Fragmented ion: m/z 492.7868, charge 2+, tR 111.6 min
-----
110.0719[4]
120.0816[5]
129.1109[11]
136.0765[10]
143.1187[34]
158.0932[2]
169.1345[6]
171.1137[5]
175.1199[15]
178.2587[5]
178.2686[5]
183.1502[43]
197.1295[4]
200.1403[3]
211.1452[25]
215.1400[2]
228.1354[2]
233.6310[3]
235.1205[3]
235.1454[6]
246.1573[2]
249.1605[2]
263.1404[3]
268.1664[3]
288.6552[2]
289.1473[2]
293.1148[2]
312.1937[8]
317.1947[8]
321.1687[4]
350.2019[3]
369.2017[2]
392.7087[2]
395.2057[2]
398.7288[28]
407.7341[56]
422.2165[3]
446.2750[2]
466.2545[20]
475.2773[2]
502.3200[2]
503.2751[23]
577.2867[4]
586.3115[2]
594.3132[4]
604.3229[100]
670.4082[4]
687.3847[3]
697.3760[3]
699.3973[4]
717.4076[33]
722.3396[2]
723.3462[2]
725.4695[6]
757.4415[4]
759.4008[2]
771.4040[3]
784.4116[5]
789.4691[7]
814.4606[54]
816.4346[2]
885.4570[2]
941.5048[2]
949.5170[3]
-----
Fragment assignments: y1 +R 175.1199; y2 +A 246.1573; y3 +A 317.1947; y4 +W 503.2751; y5 +T 604.3229; y6 +L 717.4076; y7 +P 814.4606; y7²⁺ 407.7341; b2 +GI 171.1137; b3 +P 268.1664; y1-NH3 158.0932; y5-H2O 586.3115; y6-H2O 699.3973; y6-H2O²⁺ 350.2019; y7-H2O²⁺ 398.7288; a2 143.1187; internal IP-CO 183.1502; internal LT-H2O 197.1295; internal IP 211.1452; internal LT 215.1400; internal PLT 312.1937
Plausible peptides: {"GIPLTWAAR": "99%"}
Formula: C46H73N13O11
Calculated monoisotopic mass: 983.5553 Da
Error: +3.9 ppm
Backbone bonds with an ion: 7 of 8
Protein: Probable allantoinase protein (RHE_CH00351, Q2KDB3)
Species: Rhizobium etli
Probable co-eluting peptide: VYLPHPEILESVQPGHR, 4+, precursor 493.52. Ions: b2 263.1404; y3 369.2017; y4 466.2545; y5 594.3132; b8 949.5170

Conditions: Source species: Rhizobium etli CFN 42. Sample conditions: strain: CFN42; material: bacteroids from root nodules; setting: symbiosis with Phaseolus vulgaris; time: 18 days post-inoculation. The proteins underwent trypsin digestion. Instrument: LTQ; fragmentation: HCD.